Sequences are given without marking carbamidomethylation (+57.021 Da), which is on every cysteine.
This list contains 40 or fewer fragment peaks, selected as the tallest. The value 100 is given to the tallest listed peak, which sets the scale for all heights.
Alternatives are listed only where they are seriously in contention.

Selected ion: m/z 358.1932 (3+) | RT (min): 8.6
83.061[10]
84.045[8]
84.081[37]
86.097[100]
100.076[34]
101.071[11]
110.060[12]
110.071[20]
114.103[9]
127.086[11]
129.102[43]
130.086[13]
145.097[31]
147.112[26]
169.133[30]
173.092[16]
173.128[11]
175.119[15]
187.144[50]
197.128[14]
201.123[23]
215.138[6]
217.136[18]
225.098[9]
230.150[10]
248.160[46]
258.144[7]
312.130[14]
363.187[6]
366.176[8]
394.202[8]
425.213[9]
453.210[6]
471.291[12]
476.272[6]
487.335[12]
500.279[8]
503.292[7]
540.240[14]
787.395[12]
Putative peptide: ATLSSHIDTK
Confidence: confident, 99%
Chemical formula: C45H77N13O17
Precursor mass error: +1.6 ppm
Matched intensity: 56%
Bonds covered: 6 of 9
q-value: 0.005
Neutral mass: 1071.558 Da
Order not fixed by the main ion series: A1-T2, S4-H6
Matched peaks: y1 at 147.112, y2 at 248.160, y3 at 363.187, y4 at 476.272, y7 at 787.395, y7^2 at 394.202, b2 at 173.092, y1-H2O at 129.102, y1-NH3 at 130.086, y2-H2O at 230.150, a2 at 145.097, internal SSH at 312.130, internal HID at 366.176, internal LSSH at 425.213, internal SHID at 453.210, Imm-K-NH3 at 84.081, Imm-L/I at 86.097, Imm-H at 110.071

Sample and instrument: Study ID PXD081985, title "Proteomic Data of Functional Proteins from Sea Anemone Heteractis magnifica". Experimental condition: organism: Heteractis magnifica; material: tentacle tissue. The proteins had been digested by trypsin. The peptide ions were fragmented by HCD; the mass spectrometer was Q Exactive.